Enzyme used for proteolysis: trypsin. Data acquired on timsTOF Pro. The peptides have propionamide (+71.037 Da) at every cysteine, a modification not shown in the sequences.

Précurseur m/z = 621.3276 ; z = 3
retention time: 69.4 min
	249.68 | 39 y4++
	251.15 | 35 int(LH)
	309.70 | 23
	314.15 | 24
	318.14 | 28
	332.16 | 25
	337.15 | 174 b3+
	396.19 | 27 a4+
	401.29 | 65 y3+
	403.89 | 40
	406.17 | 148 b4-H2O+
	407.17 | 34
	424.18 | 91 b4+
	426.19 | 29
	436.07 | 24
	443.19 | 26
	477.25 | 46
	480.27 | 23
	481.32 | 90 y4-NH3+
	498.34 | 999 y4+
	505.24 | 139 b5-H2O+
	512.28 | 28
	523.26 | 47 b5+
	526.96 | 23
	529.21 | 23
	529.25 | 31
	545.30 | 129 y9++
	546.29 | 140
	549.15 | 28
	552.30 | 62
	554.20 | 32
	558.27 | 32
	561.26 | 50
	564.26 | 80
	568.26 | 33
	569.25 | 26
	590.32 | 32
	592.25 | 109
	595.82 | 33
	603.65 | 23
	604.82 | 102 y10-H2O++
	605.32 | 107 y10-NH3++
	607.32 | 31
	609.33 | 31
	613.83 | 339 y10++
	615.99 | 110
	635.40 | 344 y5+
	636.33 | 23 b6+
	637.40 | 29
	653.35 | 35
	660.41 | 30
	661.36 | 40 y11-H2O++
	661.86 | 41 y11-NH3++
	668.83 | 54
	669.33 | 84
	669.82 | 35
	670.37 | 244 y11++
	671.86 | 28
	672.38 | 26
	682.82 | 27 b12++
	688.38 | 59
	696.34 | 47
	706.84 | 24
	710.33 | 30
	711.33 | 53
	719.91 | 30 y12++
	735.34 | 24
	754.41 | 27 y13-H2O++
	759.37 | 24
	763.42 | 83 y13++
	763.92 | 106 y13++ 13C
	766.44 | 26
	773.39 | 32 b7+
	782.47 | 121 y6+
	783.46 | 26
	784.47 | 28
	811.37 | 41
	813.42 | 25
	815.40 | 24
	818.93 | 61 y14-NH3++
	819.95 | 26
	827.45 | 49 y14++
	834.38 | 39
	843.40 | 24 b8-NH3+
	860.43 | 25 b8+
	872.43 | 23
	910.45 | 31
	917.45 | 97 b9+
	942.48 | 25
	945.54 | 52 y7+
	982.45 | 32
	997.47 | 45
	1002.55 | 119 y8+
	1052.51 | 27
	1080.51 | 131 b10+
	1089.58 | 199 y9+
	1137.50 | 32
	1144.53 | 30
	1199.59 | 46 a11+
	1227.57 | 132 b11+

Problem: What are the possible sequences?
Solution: [-17.0265]-QPQSVLHSGYFHPLLR (confidence 0.99)

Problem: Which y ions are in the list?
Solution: y3, y4, y5, y6, y7, y8, y9, y10, y11, y12, y13 and y14.

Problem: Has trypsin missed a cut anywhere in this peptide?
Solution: It has none.

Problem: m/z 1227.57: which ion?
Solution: The ion b11+ accounts for m/z 1227.57: the first 11 residues (QPQSVLHSGYF), charge 1+.